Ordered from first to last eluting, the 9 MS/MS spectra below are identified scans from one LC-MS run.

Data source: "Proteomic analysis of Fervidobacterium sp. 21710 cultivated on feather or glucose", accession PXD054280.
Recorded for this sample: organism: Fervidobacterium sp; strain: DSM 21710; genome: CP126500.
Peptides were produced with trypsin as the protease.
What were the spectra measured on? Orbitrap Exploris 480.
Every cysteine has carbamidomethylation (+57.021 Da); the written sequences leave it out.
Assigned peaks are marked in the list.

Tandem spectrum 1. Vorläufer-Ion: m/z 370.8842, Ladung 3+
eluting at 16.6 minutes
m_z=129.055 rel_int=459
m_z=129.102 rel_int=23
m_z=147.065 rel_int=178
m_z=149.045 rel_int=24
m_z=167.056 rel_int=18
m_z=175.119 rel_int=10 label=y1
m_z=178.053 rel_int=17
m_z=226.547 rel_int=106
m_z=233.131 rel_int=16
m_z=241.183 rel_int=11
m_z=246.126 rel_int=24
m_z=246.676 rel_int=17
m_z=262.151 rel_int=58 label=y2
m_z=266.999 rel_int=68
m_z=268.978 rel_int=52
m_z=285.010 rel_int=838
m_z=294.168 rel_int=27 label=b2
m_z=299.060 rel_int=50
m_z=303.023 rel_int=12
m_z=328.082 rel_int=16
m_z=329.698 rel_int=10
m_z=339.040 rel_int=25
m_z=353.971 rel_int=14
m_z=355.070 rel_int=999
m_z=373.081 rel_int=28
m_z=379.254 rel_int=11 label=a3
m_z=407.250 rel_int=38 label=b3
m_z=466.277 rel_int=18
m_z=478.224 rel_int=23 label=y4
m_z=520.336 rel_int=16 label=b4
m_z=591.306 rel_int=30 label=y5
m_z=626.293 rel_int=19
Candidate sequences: {"RHIIITDSR": "high, 90%"}
Elemental formula: C47H83N17O14; Matched intensity: 7%

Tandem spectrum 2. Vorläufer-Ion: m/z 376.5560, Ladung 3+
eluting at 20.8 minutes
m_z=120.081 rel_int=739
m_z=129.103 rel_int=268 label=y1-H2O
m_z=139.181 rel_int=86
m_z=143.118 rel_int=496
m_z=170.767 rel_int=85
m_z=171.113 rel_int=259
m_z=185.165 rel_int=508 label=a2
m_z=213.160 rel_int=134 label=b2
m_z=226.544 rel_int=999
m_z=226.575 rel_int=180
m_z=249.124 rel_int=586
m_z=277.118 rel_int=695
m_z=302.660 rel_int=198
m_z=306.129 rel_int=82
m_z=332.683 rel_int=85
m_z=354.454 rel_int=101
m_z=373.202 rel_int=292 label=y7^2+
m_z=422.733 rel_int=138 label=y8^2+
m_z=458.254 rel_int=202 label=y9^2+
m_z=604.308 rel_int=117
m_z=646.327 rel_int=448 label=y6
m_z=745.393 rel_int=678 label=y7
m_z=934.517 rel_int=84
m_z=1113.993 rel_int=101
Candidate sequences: {"VLAVVGNRDGK": "high, 90%"}
Elemental formula: C48H86N16O15; Matched intensity: 35%; Source protein: Small ribosomal subunit protein uS5 (rpsE, A0A832IKC4); Residues: 39-49

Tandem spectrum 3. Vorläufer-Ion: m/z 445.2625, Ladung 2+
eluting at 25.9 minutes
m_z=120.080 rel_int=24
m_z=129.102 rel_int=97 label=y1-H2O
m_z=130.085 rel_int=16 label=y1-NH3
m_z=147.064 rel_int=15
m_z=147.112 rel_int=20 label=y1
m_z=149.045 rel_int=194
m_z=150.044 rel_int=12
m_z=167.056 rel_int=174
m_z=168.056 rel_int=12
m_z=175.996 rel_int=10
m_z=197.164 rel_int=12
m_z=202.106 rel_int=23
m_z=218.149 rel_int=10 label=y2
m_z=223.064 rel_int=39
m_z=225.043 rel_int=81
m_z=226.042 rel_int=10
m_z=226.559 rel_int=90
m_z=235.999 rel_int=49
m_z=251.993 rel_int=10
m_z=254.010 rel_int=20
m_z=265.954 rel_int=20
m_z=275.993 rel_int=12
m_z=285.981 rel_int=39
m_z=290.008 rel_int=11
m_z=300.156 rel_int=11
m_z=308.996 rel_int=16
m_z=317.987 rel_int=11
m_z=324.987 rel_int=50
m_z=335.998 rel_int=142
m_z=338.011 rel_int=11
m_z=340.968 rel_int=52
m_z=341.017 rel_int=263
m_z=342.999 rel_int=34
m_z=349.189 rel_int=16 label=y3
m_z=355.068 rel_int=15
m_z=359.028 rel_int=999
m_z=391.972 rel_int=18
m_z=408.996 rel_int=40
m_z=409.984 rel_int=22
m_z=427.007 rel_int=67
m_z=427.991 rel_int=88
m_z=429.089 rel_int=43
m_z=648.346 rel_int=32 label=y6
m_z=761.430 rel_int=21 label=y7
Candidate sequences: {"KLAIDMAK": "high, 90%"}
Elemental formula: C39H72N10O11S; Matched intensity: 7%; Source protein: Flavodoxin (ENT72_08570, A0A172T2P3); Residues: 385-392

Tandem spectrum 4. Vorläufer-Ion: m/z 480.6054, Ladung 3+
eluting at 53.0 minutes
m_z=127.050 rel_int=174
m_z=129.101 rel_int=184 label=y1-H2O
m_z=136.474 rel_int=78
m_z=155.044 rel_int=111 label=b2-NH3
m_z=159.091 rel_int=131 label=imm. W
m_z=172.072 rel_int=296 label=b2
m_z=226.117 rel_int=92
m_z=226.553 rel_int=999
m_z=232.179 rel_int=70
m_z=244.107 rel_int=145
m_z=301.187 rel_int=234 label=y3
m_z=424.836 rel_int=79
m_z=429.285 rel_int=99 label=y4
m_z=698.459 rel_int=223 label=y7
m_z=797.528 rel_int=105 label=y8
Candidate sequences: {"GNVEGWVAVVKPGK": "high, 90%"}
Elemental formula: C66H106N18O18; Matched intensity: 46%

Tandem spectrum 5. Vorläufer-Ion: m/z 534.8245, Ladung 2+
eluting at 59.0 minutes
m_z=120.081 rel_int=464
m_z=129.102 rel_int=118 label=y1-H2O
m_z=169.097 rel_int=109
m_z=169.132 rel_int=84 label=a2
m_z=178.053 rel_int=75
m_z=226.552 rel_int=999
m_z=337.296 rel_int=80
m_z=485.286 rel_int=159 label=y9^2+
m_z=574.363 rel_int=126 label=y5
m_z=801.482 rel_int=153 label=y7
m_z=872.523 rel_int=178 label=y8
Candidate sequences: {"VPANLLSNLK": "high, 90%"}
Elemental formula: C48H85N13O14; Matched intensity: 32%

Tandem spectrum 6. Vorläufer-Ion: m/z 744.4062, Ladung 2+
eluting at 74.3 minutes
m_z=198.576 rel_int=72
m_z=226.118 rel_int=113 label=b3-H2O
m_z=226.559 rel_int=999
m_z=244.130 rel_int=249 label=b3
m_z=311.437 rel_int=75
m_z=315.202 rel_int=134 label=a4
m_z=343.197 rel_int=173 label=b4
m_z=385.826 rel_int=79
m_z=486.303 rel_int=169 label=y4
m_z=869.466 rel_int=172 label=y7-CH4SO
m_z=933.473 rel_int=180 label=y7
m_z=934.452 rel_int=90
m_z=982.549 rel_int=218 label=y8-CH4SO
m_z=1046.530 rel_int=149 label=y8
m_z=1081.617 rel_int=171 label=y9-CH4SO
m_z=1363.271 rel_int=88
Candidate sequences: {"VSGVVINWM(ox)PTIR": "high, 90%"}
Elemental formula: C67H110N18O18S; Matched intensity: 55%; Source protein: Thiamine thiazole synthase (thi4, A0A7V4KDI9); Residues: 135-147

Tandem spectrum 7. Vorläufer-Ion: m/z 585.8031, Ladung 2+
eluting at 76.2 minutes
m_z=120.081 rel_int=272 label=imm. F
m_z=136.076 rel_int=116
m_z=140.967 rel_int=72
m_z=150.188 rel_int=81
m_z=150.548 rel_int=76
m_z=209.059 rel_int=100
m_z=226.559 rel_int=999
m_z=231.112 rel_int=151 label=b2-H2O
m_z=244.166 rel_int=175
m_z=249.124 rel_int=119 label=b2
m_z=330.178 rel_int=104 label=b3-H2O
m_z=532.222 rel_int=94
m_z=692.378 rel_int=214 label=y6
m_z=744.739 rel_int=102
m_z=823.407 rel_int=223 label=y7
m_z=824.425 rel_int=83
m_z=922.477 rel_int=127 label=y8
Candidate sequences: {"FTVMFGEIAR": "high, 90%"}
Elemental formula: C54H83N13O14S; Matched intensity: 39%; Source protein: Serine--tRNA ligase (serS, A0A172T4L1); Residues: 165-174

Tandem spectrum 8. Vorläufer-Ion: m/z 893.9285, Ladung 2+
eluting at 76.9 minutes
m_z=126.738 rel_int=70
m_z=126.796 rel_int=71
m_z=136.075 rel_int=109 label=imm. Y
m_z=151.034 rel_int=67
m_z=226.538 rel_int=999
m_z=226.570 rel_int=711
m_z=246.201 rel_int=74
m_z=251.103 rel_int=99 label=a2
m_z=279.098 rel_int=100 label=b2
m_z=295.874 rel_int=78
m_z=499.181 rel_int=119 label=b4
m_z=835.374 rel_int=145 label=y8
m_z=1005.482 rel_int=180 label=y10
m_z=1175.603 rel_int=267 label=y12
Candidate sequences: {"DYYGIGLGISGQDDVSK": "high, 90%"}
Elemental formula: C78H119N19O29; Matched intensity: 33%; Source protein: Dipeptidase PepV (pepV, A0A832IKS9); Residues: 308-324

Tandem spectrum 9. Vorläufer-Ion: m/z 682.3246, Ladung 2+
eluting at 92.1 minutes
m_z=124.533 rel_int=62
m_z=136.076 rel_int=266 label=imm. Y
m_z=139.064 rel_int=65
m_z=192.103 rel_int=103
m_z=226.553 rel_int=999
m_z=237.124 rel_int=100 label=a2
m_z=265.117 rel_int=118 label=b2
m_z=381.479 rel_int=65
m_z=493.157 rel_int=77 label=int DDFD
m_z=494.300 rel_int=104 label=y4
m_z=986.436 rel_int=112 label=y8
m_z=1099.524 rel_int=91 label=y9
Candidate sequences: {"YTLDDFDLFSK": "high, 90%"}
Elemental formula: C64H90N12O21; Matched intensity: 40%